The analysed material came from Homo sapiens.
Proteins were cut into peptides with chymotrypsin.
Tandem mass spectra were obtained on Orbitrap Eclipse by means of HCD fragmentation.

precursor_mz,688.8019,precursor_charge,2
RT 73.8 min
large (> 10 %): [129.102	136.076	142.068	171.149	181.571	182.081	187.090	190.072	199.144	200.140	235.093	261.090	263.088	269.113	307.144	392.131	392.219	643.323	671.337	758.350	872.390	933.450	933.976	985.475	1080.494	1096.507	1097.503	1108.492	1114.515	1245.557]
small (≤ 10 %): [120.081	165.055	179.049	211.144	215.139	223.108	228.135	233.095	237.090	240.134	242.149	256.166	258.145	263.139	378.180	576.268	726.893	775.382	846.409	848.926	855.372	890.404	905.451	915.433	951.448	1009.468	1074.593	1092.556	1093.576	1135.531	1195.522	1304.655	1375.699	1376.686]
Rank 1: MMELNDRFASY
Match confidence: confident, 99%
Chemical formula: C59H89N15O19S2
Precursor error: -0.6 ppm
Share of listed intensity explained: 57%
Bonds covered: 8 of 10
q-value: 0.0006
Precursor neutral mass: 1375.589 Da
Peak annotations:
- y1, 182.081
- y2, 269.113
- y5, 643.323
- y6, 758.350
- y7, 872.390
- y8, 985.475
- y9, 1114.515
- y10, 1245.557
- b2, 263.088
- b3, 392.131
- b9, 1108.492
- b10, 1195.522
- y9-H2O, 1096.507
- a2, 235.093
- a9, 1080.494
- int(LN-CO), 200.140
- int(LN), 228.135
- int(ME-CO), 233.095
- int(ME), 261.090
- F immonium, 120.081
- Y immonium, 136.076
- y9-H2O 13C, 1097.503